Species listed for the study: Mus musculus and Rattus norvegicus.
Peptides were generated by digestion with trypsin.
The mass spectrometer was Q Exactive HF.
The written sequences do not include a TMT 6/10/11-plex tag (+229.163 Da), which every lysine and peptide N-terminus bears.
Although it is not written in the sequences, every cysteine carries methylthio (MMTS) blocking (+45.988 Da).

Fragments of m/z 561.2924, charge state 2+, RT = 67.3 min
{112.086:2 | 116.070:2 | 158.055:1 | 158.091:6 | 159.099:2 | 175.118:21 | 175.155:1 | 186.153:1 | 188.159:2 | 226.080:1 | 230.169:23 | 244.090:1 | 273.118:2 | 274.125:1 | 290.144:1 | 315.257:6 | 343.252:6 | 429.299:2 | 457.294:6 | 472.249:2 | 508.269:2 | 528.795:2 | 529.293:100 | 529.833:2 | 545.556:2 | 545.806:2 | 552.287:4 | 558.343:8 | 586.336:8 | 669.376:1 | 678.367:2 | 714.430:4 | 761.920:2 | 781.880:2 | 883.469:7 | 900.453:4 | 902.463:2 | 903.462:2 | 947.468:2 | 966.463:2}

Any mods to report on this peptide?
Yes, this peptide carries oxidation on M4.

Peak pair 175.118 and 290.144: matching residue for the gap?
Gap: 115.026 | Match: aspartate (D) | Residue mass: 115.027

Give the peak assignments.
ion	m/z
y1 +R	175.12
y2 +D	290.14
b1 +I	343.25
b2 +N	457.29
b3 +E	586.34
b6 +M(+15.99)VD	947.47
y1-NH3	158.09
y2-NH3	273.12
y4-CH4SO	472.25
b4-CH4SO	669.38
b6-CH4SO	883.47
a1	315.26
a2	429.30
a3	558.34
parent-CH4SO²⁺	529.29
parent-H2O²⁺	552.29
imm(R-NH3)	112.09
tag ion	230.17

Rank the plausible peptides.
INEM(+15.99)VDR
Certainty: 98%
Could also be: none in contention